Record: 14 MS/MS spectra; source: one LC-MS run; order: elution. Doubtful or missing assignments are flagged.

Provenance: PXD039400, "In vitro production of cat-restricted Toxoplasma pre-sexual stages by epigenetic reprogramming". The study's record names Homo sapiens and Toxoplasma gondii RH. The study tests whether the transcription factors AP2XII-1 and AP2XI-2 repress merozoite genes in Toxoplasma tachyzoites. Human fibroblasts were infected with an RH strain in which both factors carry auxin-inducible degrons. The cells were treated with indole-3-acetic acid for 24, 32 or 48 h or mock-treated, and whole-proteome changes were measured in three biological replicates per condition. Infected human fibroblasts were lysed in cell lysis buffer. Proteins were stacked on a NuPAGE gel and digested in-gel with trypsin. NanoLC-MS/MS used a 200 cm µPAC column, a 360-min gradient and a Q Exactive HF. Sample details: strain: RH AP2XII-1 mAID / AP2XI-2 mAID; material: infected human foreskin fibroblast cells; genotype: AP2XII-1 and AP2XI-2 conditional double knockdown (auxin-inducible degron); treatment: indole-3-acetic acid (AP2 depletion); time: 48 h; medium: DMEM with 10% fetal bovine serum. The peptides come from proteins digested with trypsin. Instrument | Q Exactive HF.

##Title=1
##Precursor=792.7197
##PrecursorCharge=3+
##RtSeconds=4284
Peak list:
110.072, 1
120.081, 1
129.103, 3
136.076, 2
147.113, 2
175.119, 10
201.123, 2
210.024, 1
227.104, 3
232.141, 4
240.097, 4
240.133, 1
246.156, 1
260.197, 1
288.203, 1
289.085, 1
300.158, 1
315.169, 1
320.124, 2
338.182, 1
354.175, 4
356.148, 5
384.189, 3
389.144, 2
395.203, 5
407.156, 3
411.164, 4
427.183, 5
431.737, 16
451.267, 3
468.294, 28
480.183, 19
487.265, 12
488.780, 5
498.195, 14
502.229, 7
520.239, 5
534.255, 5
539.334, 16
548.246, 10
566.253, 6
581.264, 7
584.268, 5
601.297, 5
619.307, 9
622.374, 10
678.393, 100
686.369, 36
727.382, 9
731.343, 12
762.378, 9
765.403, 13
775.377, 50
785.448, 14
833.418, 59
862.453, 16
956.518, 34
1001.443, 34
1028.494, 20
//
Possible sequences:
1) KNVFSEGAPEEASDQVM(ox)APPVR selected as M+2 [fairly confident, 90%]
Modified residues: oxidation on M17
Formula: C101H160N28O36S
Organism: Toxoplasma gondii
Matched peaks: 120.08 (imm F), 175.12 (y1), 356.15 (internal-PEE), 427.18 (internal-APEE), 451.27 (y4-NH3), 468.29 (y4), 539.33 (y5), 622.37 (y6-CH4SO), 686.37 (y6), 762.38 (b7), 833.42 (b8)

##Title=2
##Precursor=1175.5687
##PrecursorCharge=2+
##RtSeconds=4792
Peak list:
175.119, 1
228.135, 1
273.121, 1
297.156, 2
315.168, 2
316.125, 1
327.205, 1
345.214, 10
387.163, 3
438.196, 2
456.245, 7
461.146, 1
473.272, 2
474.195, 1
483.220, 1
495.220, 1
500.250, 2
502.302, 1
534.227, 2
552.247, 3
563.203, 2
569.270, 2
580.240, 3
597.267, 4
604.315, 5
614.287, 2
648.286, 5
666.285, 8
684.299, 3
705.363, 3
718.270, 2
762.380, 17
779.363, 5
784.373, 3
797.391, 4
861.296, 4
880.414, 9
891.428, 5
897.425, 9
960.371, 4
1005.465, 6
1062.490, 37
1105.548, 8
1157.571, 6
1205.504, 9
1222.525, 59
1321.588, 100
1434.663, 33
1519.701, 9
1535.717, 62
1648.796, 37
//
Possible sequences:
1) LNSANNSLTIVC(cam)GNEGTMQPTK selected as M+1 [confident, 99%]
Modified residues: carbamidomethylation on C12
Formula: C95H161N29O36S2
Organism: Toxoplasma gondii
Matched peaks: 228.14 (b2), 273.12 (internal-NSA), 297.16 (b3-H2O), 315.17 (b3), 316.13 (internal-NNS), 327.21 (y3-H2O), 345.21 (y3), 387.16 (internal-NSAN), 456.25 (y4-NH3), 461.15 (internal-C(cam)GNE), 473.27 (y4), 483.22 (b5-NH3), 500.25 (b5), 597.27 (b6-NH3), 604.32 (y5), 614.29 (b6), 684.30 (b7-NH3), 705.36 (y6), 762.38 (y7), 797.39 (b8-NH3), 891.43 (y8), 897.43 (b9-H2O), 1005.47 (y9), 1062.49 (y10), 1205.50 (y11-NH3), 1222.53 (y11), 1321.59 (y12), 1434.66 (y13), 1535.72 (y14), 1648.80 (y15)

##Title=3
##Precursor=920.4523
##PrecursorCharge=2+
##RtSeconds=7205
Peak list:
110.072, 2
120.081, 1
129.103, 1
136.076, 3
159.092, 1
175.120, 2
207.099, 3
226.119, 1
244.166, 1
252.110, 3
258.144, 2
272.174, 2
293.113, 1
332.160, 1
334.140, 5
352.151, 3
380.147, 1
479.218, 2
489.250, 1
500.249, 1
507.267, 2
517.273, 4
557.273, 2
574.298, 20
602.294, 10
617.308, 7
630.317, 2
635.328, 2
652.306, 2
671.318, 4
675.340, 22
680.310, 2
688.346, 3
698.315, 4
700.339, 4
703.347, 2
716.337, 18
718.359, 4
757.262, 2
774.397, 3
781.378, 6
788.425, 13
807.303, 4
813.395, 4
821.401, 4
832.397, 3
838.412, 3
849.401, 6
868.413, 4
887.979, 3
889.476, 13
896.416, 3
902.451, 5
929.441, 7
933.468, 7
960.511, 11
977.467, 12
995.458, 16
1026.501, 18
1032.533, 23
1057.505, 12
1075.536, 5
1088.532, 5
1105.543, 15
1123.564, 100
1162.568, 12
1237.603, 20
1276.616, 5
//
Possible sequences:
1) STYIHNPPFFQTMQK selected as M+1 [confident, 99%]
Modified residues: none
Formula: C85H123N21O23S
Organism: Toxoplasma gondii
Matched peaks: 110.07 (imm H), 120.08 (imm F), 129.10 (y1-H2O), 136.08 (imm Y), 252.11 (internal-HN), 258.14 (y2-NH3), 334.14 (b3-H2O), 352.15 (b3), 489.25 (y4-H2O), 507.27 (y4), 574.30 (a5), 602.29 (b5), 617.31 (y5-H2O), 635.33 (y5), 688.35 (a6), 698.32 (b6-H2O), 716.34 (b6), 718.36 (internal-PPFFQT), 813.40 (b7), 929.44 (y7), 1026.50 (y8), 1057.51 (b9), 1105.54 (y9-H2O), 1123.56 (y9), 1237.60 (y10)

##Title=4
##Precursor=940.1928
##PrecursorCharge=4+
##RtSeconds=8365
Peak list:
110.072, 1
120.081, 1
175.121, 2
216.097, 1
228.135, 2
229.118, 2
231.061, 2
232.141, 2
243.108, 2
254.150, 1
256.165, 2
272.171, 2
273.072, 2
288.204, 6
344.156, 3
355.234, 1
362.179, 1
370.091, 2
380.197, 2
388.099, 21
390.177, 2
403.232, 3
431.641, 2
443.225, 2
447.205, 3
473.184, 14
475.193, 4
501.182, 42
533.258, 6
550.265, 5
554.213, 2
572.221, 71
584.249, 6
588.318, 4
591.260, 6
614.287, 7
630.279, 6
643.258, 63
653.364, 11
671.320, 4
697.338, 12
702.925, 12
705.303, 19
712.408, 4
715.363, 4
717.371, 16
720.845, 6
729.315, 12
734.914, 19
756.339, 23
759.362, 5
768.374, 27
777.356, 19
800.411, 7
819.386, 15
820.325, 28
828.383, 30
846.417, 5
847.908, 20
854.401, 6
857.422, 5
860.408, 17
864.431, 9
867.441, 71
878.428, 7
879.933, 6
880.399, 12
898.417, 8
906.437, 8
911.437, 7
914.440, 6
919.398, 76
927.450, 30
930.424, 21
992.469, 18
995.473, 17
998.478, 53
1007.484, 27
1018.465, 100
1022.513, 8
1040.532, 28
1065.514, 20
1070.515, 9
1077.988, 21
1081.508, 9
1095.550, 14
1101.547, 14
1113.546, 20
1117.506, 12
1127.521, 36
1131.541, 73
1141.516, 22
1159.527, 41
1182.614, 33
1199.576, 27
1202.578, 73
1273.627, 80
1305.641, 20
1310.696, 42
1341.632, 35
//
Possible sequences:
1) AM(ox)LHDIAVMTGGQVVTEETGGSLEDAHQMPQM(diox)LGR [doubtful, 25%]
2) AM(ox)LHDIAVMTGGQVVTEETGGSLEDAHQM(diox)PQMLGR [doubtful, 15%]
The doubt is over which residue is modified.
Matched peaks (top candidate): 110.07 (imm H), 175.12 (y1), 232.14 (y2), 550.27 (b10^2), 584.25 (b5), 671.32 (b13^2), 697.34 (b6), 768.37 (b7), 867.44 (b8), 930.42 (y17^2), 992.47 (y8), 998.48 (b9), 1081.51 (b10-H2O), 1159.53 (y21^2), 1341.63 (b13)

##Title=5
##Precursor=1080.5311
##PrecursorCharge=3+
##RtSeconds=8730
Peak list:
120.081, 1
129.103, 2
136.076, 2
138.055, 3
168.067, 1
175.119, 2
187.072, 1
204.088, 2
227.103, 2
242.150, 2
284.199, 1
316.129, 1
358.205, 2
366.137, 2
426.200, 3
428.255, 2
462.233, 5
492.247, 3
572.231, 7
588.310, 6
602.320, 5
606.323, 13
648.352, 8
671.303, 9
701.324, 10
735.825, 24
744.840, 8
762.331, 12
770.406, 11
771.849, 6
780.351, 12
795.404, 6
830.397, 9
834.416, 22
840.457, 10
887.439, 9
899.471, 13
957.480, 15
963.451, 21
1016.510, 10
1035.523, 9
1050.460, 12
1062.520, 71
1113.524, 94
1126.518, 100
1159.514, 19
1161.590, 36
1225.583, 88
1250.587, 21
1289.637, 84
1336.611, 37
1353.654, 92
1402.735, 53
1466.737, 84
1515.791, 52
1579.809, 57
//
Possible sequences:
1) KTQTFSTYSDNQSAVLIQVYEGERPM(ox)TK selected as M+2 [fairly confident, 95%]
Modified residues: oxidation on M26
Formula: C140H221N37O49S
Organism: Toxoplasma gondii
Matched peaks: 120.08 (imm F), 129.10 (y1-H2O), 136.08 (imm Y), 187.07 (internal-EG), 242.15 (internal-IQ), 358.21 (b3), 492.25 (y4), 588.31 (b5-H2O), 606.32 (b5), 648.35 (y5), 701.32 (b12^2), 735.83 (b13-H2O^2), 744.84 (b13^2), 771.85 (b14-NH3^2), 780.35 (b14^2), 834.42 (y7), 957.48 (b8), 963.45 (y8), 1062.52 (y9-CH4SO), 1126.52 (y9), 1159.51 (b10), 1161.59 (y10-CH4SO), 1225.58 (y10), 1336.61 (y11-NH3), 1353.65 (y11), 1402.74 (y12-CH4SO), 1466.74 (y12), 1579.81 (y13)

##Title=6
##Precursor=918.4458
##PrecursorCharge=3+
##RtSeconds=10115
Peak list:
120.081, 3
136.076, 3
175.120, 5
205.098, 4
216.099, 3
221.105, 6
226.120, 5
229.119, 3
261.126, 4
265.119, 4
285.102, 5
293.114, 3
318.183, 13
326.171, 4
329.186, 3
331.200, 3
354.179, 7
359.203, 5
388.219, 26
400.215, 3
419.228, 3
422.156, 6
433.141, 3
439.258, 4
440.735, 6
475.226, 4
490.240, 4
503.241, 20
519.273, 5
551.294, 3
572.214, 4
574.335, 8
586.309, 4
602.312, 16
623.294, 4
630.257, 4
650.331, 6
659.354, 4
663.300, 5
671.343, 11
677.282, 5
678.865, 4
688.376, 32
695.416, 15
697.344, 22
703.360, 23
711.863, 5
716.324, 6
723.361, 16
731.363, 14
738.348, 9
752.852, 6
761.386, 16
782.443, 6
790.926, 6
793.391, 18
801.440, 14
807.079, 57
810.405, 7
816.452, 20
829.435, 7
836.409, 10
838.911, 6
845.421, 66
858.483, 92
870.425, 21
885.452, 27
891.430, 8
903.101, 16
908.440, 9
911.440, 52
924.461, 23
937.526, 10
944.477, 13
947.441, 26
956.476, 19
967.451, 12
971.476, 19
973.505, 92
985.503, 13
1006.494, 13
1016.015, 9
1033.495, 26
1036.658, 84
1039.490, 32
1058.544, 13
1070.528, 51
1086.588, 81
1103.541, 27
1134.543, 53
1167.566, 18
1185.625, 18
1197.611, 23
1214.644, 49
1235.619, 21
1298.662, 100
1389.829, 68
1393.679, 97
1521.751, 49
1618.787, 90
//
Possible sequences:
1) M(ox)HPVEIFYTPQPEKDYLEAC(cam)IR selected as M+1 [confident, 98%]
Modified residues: oxidation on M1 and carbamidomethylation on C20
Formula: C124H186N30O37S2
Organism: Toxoplasma gondii
Matched peaks: 120.08 (imm F), 136.08 (imm Y), 175.12 (y1), 221.11 (b2-CH4SO), 285.10 (b2), 326.17 (internal-PVE), 439.26 (internal-PVEI), 519.27 (y4), 659.35 (b6-CH4SO), 697.34 (y11^2), 723.36 (b6), 752.85 (y12-NH3^2), 761.39 (y6), 870.43 (b7), 924.46 (y7), 1006.49 (y16-H2O^2), 1033.50 (b8), 1039.49 (y8), 1070.53 (b9-CH4SO), 1134.54 (b9), 1167.57 (y9), 1393.68 (y11), 1521.75 (y12), 1618.79 (y13)

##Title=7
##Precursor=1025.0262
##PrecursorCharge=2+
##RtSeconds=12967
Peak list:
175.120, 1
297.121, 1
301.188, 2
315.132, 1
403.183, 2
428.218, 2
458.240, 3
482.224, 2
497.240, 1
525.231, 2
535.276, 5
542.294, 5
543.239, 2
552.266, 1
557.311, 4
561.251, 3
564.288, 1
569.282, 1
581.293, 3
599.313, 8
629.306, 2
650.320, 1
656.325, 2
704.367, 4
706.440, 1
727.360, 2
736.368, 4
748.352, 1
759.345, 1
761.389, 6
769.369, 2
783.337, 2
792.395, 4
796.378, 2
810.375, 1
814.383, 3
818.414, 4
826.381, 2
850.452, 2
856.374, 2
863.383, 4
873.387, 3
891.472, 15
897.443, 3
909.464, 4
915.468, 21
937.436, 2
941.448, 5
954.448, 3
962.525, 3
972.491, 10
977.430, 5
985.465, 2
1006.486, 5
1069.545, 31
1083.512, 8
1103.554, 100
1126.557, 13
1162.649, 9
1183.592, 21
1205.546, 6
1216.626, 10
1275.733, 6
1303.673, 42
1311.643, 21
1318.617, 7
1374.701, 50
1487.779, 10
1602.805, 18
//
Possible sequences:
1) SASSIDIASLPDVSQMASIR selected as M+1 [confident, 99%]
Modified residues: none
Formula: C85H146N24O32S
Organism: Toxoplasma gondii
Matched peaks: 175.12 (y1), 315.13 (b4-H2O), 403.18 (internal-SSID), 428.22 (b5-H2O), 543.24 (b6-H2O), 561.25 (b6), 656.33 (b7-H2O), 727.36 (b8-H2O), 792.40 (y7), 814.38 (b9-H2O), 891.47 (y8), 972.49 (y19-NH3^2), 1006.49 (y9), 1103.55 (y10), 1216.63 (y11), 1303.67 (y12), 1374.70 (y13), 1487.78 (y14), 1602.81 (y15)

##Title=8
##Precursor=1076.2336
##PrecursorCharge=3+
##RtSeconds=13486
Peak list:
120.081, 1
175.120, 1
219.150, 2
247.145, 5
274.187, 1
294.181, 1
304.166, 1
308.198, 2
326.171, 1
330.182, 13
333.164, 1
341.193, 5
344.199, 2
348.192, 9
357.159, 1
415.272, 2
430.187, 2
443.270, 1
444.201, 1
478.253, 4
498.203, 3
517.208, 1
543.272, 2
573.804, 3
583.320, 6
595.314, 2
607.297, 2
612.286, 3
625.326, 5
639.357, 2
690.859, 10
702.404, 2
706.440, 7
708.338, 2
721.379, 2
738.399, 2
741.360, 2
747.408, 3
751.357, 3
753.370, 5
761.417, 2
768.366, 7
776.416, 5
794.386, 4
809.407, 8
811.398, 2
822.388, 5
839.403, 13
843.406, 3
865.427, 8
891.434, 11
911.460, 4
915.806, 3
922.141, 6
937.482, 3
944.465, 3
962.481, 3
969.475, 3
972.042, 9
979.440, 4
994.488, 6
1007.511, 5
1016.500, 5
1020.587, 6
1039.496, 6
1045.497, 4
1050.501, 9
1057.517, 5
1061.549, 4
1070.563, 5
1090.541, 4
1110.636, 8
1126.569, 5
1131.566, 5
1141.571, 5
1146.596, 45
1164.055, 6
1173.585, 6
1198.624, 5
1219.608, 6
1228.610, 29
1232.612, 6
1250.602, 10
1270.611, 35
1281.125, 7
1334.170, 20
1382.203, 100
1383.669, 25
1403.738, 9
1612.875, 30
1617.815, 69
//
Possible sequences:
1) VFTLPPLPYAHDALAPHISSETLQFHHGK selected as M+3 [fairly confident, 90%]
Modified residues: none
Formula: C151H223N39O40
Organism: Toxoplasma gondii
Matched peaks: 120.08 (imm F), 219.15 (a2), 247.15 (b2), 308.20 (internal-LPP), 330.18 (b3-H2O), 341.19 (y3), 348.19 (b3), 443.27 (b4-H2O), 478.25 (y4), 625.33 (y5), 809.41 (y14^2), 1219.61 (y22-H2O^2), 1228.61 (y22^2), 1270.61 (y11), 1382.20 (y25^2), 1617.82 (y14)

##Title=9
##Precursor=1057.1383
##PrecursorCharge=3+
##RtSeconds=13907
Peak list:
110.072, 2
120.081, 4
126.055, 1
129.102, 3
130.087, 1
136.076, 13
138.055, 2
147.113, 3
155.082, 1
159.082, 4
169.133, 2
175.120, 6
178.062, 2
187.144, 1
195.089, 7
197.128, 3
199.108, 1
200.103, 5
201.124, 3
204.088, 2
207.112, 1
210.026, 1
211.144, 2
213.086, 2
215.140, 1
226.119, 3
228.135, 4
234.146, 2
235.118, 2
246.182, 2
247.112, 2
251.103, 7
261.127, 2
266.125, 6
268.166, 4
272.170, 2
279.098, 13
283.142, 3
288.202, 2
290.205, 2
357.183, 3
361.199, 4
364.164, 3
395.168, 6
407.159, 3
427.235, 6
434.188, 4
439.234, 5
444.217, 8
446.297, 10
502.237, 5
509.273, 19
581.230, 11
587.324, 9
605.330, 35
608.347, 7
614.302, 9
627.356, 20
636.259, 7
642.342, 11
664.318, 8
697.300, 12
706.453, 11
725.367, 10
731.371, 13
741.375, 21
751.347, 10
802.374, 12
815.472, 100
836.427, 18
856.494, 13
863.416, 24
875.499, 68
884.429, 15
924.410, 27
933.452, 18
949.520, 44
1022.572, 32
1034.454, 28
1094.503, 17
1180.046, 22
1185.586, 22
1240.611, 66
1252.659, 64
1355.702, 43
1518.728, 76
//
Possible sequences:
1) YDAGDSEDPHESVM(ox)VYDYQENLFSLVK selected as M+3 [leaning, 75%]
Matched peaks: 110.07 (imm H), 120.08 (imm F), 129.10 (y1-H2O), 130.09 (y1-NH3), 136.08 (imm Y), 147.11 (y1), 215.14 (y4-NH3^2), 246.18 (y2), 251.10 (a2), 279.10 (b2), 364.16 (internal-PHE), 407.16 (b4), 446.30 (y4), 697.30 (internal-PHESVM(ox)), 706.45 (y6), 1355.70 (y11)

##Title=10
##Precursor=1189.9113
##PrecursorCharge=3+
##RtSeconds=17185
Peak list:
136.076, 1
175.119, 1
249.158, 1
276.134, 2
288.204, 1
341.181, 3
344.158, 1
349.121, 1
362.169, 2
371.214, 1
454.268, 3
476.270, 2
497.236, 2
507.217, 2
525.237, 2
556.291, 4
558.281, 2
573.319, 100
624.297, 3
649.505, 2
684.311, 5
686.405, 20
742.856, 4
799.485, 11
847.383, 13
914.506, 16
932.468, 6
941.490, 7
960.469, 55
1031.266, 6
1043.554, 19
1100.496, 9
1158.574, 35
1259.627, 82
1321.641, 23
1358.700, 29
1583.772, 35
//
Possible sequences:
1) YLDDPDKIPTYYVFQSNM(ox)VTDEDLLPGMLR selected as M+3 [fairly confident, 95%]
Modified residues: oxidation on M18
Formula: C160H242N36O52S2
Organism: Toxoplasma gondii
Matched peaks: 136.08 (imm Y), 175.12 (y1), 249.16 (a2), 276.13 (internal-FQ), 288.20 (y2), 341.18 (internal-PDK), 344.16 (internal-PTY-H2O), 349.12 (internal-SNM(ox)), 362.17 (internal-PTY), 454.27 (internal-PDKI), 476.27 (y4), 507.22 (b4), 525.24 (internal-PTYY), 556.29 (y5-NH3), 573.32 (y5), 686.41 (y6), 742.86 (b12^2), 799.49 (y7), 847.38 (b7), 914.51 (y8), 932.47 (a8), 960.47 (b8), 1043.55 (y9), 1158.57 (b10), 1259.63 (y11), 1321.64 (b11), 1358.70 (y12), 1583.77 (b13)

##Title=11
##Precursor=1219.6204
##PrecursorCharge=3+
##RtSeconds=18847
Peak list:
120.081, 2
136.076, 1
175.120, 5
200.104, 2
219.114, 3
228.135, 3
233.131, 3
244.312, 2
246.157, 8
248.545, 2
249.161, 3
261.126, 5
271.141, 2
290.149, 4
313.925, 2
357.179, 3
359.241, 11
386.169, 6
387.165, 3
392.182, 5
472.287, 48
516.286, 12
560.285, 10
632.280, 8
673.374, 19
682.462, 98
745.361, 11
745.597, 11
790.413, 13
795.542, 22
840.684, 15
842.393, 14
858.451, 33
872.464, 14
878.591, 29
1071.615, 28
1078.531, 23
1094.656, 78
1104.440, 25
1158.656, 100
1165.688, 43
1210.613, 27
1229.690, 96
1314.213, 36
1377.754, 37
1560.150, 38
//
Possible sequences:
1) FAAAQAIGQMSLDQTPYVQEQFASEM(ox)LPLLIAR selected as M+3 [leaning, 75%]
2) FAAAQAIGQMSLDQ(deam)TPYVQEQFASEM(ox)LPLLIAR selected as M+2 [doubtful, 5%]
3) FAAAQAIGQMSLDQTPYVQ(deam)EQFASEM(ox)LPLLIAR selected as M+2 [doubtful, 5%]
A deamidated peptide is hard to tell from a heavier isotope of the unmodified one.
Organism: Toxoplasma gondii
Matched peaks (top candidate): 120.08 (imm F), 136.08 (imm Y), 175.12 (y1), 200.10 (internal-AQ), 219.11 (b2), 228.14 (internal-VQ), 233.13 (internal-PY-CO), 246.16 (y2), 261.13 (internal-PY), 271.14 (internal-AAQ), 290.15 (b3), 357.18 (internal-LDQ), 359.24 (y3), 386.17 (internal-QEQ), 560.29 (b6), 673.37 (b7), 682.46 (y6), 795.54 (y7), 858.45 (b9), 872.46 (y15-H2O^2), 878.59 (y8-CH4SO), 1071.62 (y9), 1094.66 (y10-CH4SO), 1158.66 (y10), 1229.69 (y11)

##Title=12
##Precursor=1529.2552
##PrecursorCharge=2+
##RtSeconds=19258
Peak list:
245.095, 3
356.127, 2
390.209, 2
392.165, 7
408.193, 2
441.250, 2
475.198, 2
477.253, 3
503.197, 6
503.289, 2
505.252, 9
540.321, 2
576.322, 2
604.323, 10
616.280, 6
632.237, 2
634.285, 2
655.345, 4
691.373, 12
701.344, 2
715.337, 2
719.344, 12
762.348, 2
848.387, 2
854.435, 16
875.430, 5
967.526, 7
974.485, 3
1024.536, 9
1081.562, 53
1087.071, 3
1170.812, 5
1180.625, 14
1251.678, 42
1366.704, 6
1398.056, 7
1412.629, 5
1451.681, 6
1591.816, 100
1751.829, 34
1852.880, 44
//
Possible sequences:
1) LQEPM(ox)FLVDITC(cam)PQDAVGGIYSTLNTR selected as M+3 [confident, 98%]
Modified residues: oxidation on M5 and carbamidomethylation on C12
Formula: C133H212N34O44S2
Organism: Toxoplasma gondii
Matched peaks: 245.10 (internal-PM(ox)), 390.21 (y3), 392.17 (internal-PM(ox)F), 408.19 (internal-M(ox)FL), 503.29 (y4), 691.37 (y6), 719.34 (internal-PM(ox)FLVD), 762.35 (b6), 854.44 (y7), 875.43 (b7), 967.53 (y8), 974.49 (b8), 1024.54 (y9), 1081.56 (y10), 1180.63 (y11), 1251.68 (y12), 1366.70 (y13), 1591.82 (y15), 1751.83 (y16), 1852.88 (y17)

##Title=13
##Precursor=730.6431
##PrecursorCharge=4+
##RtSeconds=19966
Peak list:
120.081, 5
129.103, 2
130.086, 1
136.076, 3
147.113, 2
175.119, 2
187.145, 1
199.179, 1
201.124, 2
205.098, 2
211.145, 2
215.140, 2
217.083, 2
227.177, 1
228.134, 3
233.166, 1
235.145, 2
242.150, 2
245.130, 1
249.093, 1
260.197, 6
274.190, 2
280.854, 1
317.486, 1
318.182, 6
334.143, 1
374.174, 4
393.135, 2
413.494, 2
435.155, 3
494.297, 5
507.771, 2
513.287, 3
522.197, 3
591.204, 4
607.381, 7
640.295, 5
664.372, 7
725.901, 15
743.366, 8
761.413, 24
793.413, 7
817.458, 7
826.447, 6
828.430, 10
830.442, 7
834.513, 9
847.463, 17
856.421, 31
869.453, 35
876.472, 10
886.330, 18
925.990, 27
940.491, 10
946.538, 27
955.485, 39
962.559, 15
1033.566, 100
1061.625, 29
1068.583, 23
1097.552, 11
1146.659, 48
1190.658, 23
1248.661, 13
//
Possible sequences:
1) LQGPSPFEVLLSEAGGQRPYFSNALLK selected as M+1 [fairly confident, 90%]
Modified residues: none
Formula: C134H208N34O39
Organism: Toxoplasma gondii
Matched peaks: 120.08 (imm F), 129.10 (y1-H2O), 130.09 (y1-NH3), 136.08 (imm Y), 147.11 (y1), 187.15 (y3^2), 242.15 (b2), 260.20 (y2), 374.17 (internal-PFE), 725.90 (y13^2), 761.41 (y14^2), 828.43 (a8), 856.42 (b8), 869.45 (y16^2), 925.99 (y17^2), 955.49 (b9), 1068.58 (b10), 1190.66 (y10-H2O)

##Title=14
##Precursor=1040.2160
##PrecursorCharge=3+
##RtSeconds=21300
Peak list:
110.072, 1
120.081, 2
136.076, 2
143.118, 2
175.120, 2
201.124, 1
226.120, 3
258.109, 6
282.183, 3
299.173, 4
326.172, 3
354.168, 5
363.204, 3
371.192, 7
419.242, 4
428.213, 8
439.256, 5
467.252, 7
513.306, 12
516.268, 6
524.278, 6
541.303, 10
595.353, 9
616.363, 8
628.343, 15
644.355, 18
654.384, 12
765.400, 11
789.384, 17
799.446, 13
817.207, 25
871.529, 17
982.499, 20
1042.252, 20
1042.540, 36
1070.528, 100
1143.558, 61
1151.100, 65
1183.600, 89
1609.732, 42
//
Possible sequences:
1) GIQELLVPQPALHLLSYFDAM(ox)HPENLR selected as M+1 [tentative, 60%]
2) GIQELLVPQ(deam)PALHLLSYFDAM(ox)HPENLR [doubtful, 25%]
A deamidated peptide is hard to tell from a heavier isotope of the unmodified one.
Matched peaks (top candidate): 110.07 (imm H), 120.08 (imm F), 136.08 (imm Y), 143.12 (a2), 175.12 (y1), 282.18 (internal-PAL), 299.17 (b3), 371.19 (internal-IQE), 419.24 (internal-PALH), 428.21 (b4), 513.31 (a5), 524.28 (b5-NH3), 541.30 (b5), 628.34 (y5), 644.36 (internal-PQPALH), 654.38 (b6), 765.40 (y6), 1070.53 (y18^2)